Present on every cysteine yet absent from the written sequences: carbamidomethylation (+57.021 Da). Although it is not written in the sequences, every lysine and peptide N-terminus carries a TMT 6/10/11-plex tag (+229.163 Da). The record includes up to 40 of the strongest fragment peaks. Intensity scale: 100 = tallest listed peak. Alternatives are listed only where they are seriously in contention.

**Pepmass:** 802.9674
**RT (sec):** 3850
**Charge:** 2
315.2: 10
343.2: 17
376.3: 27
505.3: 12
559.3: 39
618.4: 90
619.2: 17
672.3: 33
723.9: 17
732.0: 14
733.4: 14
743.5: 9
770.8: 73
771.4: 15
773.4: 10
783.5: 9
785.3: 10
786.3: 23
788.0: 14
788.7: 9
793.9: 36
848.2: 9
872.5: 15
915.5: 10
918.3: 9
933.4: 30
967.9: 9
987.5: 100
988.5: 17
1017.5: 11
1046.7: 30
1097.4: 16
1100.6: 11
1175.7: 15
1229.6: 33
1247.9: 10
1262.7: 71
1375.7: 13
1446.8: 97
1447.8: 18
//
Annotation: 376.3 = y1 +K, 505.3 = y2 +E, 618.4 = y3 +L, 733.4 = y4 +D, 933.4 = y6 +EA, 1046.7 = y7 +I, 1175.7 = y8 +E, 1262.7 = y9 +S, 343.2 = b1 +I, 559.3 = b3 +SE, 672.3 = b4 +I, 872.5 = b6 +EA, 987.5 = b7 +D, 1100.6 = b8 +L, 1229.6 = b9 +E, 915.5 = y6-H2O, 783.5 = b5-H2O, 315.2 = a1, 793.9 = p-H2O(2+), 619.2 = y3+i, 988.5 = b7+i
Putative peptide: ISEIEADLEK
Assignment confidence: secure
Molecular formula: C65[13C]8H123N13[15N]2O24
Calculated mass: 1603.9074 Da
Mass error: +8.0 ppm
Share of listed intensity explained: 62%
Cleavages seen: 8 of 9
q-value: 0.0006
Precursor neutral mass: 1603.920 Da
Order not fixed by the main ion series: E5-A6

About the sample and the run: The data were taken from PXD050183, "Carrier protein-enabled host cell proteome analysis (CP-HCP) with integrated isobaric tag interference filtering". The sample was taken from Escherichia coli. Recorded for this sample: strain: DH5-alpha; material: cell lysate digest; medium: LB broth. Protein digestion was performed with trypsin. The measurements used Orbitrap Fusion as the mass spectrometer and CID for fragmentation. Fragment m/z values are accurate only to about 0.5.